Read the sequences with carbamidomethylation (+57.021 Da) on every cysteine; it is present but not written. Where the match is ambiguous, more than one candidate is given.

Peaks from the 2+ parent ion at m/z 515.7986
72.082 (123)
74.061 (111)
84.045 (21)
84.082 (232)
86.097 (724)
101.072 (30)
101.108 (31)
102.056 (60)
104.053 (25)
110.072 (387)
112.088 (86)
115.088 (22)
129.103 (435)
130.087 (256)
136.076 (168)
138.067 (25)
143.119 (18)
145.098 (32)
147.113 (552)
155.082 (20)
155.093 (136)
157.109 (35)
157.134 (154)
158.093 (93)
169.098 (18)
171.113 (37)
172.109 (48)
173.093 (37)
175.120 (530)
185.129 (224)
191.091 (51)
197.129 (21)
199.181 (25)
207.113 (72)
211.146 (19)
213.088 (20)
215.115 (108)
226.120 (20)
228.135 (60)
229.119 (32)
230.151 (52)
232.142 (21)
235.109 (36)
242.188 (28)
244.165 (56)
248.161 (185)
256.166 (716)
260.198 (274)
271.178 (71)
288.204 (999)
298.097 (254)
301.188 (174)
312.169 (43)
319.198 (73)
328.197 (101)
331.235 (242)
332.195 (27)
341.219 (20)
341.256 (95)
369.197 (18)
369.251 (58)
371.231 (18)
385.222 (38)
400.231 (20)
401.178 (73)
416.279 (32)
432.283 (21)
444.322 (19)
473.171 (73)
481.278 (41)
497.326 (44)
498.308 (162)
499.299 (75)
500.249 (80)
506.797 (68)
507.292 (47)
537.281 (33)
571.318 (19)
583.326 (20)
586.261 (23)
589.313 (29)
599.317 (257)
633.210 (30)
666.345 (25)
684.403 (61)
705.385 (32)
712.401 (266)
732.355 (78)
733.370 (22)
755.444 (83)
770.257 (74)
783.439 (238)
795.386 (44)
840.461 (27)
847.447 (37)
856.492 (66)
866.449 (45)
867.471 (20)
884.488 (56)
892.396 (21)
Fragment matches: 147.113: y1 +K, 248.161: y2 +T, 319.198: y3 +A, 432.283: y4 +L, 401.178: b3 +RED, 500.249: b4 +V, 599.317: b5 +V, 712.401: b6 +L, 783.439: b7 +A, 884.488: b8 +T, 129.103: y1-H2O, 130.087: y1-NH3, 230.151: y2-H2O, 301.188: y3-H2O, 571.318: a5, 684.403: a6, 755.444: a7, 856.492: a8, 506.797: p-H2O++, 507.292: p-NH3++, 72.082: imm(V), 74.061: imm(T), 84.045: imm(E-H2O), 84.082: imm(K-NH3), 86.097: imm(L/I), 101.108: imm(K), 102.056: imm(E), 112.088: imm(R-NH3)
Best candidate: REDVVLATK
Confidence: very strong
Precursor error: +0.8 ppm
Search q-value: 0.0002
Protein's organism: Streptomyces rimosus
Precursor neutral mass: 1029.583 Da
Residues whose order the peaks leave open: R1-D3

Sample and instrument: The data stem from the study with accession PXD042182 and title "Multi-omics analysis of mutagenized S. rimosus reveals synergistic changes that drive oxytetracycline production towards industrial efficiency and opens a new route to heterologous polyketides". Origin (species): Streptomyces rimosus subsp. rimosus. The digesting enzyme was trypsin. The instrument used was Q Exactive HF. Fragment m/z values are singly charged equivalents where a charge could be assigned, and as recorded otherwise.